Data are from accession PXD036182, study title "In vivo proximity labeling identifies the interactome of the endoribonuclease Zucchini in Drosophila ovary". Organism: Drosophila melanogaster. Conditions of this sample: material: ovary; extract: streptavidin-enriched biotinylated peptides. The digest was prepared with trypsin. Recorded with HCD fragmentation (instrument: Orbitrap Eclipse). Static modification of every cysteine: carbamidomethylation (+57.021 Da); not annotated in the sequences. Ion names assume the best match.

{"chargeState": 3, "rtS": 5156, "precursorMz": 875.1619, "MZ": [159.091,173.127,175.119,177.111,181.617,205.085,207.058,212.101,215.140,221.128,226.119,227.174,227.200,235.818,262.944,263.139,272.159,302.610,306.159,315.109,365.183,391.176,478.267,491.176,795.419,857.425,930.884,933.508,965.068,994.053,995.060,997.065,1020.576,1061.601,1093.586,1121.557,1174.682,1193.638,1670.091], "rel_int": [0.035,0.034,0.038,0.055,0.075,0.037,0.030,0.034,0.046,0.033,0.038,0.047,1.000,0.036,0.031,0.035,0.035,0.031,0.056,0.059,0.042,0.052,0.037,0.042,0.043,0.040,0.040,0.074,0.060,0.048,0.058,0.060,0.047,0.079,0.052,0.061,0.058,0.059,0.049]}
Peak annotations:
m/z 365.18: y3
m/z 478.27: y4
m/z 933.51: y8
m/z 1061.60: y9
m/z 1174.68: y10
m/z 391.18: b3
m/z 795.42: b6
m/z 1093.59: b10
m/z 306.16: a2
m/z 159.09: W immonium
Leading candidate: FWGLKYAVGAAATILKVDQIIM[Oxidation]AK (prob. 90%)
Theoretical neutral mass: 2622.4608 Da; Backbone bonds with an ion: 8 of 23; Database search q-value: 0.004; Taxon: Drosophila melanogaster; Measured neutral mass: 2622.464 Da; Order not fixed by the main ion series: F1-G3, L4-Y6, A7-A10, A11-I14, V17-I20, M22-K24